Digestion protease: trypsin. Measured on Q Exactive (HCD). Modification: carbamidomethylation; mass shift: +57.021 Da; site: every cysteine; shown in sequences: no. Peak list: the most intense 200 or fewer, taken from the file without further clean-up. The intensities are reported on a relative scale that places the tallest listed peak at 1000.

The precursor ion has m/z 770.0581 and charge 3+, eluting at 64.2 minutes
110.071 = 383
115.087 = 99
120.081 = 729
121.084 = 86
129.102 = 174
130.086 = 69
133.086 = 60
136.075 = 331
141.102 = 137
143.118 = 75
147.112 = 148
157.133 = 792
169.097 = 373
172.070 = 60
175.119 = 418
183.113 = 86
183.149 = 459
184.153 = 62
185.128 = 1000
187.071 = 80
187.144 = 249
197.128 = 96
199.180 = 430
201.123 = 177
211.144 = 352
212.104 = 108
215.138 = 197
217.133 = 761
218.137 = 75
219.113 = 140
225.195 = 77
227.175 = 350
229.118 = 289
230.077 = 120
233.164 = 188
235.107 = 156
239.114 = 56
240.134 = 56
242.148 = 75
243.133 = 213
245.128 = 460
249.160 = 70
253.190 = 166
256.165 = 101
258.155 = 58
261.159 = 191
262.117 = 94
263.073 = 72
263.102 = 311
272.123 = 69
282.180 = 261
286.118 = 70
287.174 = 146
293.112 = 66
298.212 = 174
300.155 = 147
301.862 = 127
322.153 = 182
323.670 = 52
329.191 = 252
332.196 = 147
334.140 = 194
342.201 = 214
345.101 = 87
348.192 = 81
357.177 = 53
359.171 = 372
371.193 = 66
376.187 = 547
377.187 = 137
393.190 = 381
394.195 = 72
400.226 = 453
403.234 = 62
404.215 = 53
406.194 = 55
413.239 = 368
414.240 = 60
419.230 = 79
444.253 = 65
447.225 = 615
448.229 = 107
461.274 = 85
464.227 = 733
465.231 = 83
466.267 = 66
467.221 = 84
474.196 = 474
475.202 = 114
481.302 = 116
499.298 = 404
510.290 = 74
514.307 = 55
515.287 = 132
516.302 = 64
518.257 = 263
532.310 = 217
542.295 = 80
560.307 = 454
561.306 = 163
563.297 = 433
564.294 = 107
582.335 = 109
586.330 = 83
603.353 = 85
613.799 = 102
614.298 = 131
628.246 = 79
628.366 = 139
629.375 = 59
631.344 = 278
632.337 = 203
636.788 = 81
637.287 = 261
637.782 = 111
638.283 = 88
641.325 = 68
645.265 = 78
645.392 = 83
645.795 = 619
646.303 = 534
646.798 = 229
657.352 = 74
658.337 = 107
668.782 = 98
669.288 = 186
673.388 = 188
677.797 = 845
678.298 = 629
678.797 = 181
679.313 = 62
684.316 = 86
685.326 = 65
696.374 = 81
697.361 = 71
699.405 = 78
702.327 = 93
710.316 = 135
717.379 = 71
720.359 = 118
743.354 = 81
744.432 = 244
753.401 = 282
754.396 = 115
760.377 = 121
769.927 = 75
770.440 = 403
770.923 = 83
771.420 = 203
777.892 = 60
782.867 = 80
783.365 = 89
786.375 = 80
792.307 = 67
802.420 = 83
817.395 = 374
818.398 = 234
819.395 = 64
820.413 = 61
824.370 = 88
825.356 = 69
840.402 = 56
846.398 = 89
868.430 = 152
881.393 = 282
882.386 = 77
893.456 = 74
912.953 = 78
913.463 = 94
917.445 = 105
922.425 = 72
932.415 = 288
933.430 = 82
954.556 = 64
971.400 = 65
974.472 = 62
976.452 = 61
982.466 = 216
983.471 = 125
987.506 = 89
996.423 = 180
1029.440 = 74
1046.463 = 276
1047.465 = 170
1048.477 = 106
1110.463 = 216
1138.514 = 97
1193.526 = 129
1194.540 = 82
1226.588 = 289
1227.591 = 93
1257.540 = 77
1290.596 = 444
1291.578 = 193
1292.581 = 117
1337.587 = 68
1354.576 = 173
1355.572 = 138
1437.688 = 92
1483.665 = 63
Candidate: ALLDFIAPLPFNDGNM(ox)VAAM(ox)R
Confidence in the match: secure
Chemical formula: C103H162N26O30S2
Monoisotopic mass: 2307.1392 Da
Share of listed intensity explained: 48%
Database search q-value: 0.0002
Residues the ladder does not order: A1-L2, P8-L9, N15-M16
Annotated peaks: 175.12 -> y1, 322.15 -> y2, 393.19 -> y3, 464.23 -> y4, 563.30 -> y5, 824.37 -> y7, 881.39 -> y8, 996.42 -> y9, 1110.46 -> y10, 1257.54 -> y11, 1354.58 -> y12, 677.80 -> y12++, 782.87 -> y14++, 185.13 -> b2, 298.21 -> b3, 413.24 -> b4, 560.31 -> b5, 673.39 -> b6, 744.43 -> b7, 954.56 -> b9, 258.16 -> y2-CH4SO, 329.19 -> y3-CH4SO, 499.30 -> y5-CH4SO, 760.38 -> y7-CH4SO, 817.40 -> y8-CH4SO, 1046.46 -> y10-CH4SO, 1290.60 -> y12-CH4SO, 645.80 -> y12-CH4SO++, 668.78 -> y12-H2O++, 669.29 -> y12-NH3++, 542.30 -> b5-H2O, 157.13 -> a2, 532.31 -> a5, 645.39 -> a6, 242.15 -> internal-VAA, 282.18 -> internal-IAP, 332.20 -> internal-FIA, 342.20 -> internal-LLD, 359.17 -> internal-PFN, 376.19 -> internal-LDF, 447.23 -> internal-DFIA, 474.20 -> internal-PFND, 645.27 -> internal-PFNDGN, 120.08 -> imm(F), 121.08 -> imm(F) M+1, 394.20 -> y3 M+1, 414.24 -> b4 M+1, 448.23 -> internal-DFIA M+1, 465.23 -> y4 M+1, 475.20 -> internal-PFND M+1, 561.31 -> b5 M+1, 646.30 -> y12-CH4SO++ M+1, 646.80 -> y12-CH4SO++ M+2, 678.30 -> y12++ M+1, 678.80 -> y12++ M+2, 783.37 -> y14++ M+1, 818.40 -> y8-CH4SO M+1, 819.40 -> y8-CH4SO M+2, 1047.47 -> y10-CH4SO M+1, 1048.48 -> y10-CH4SO M+2, 1355.57 -> y12 M+1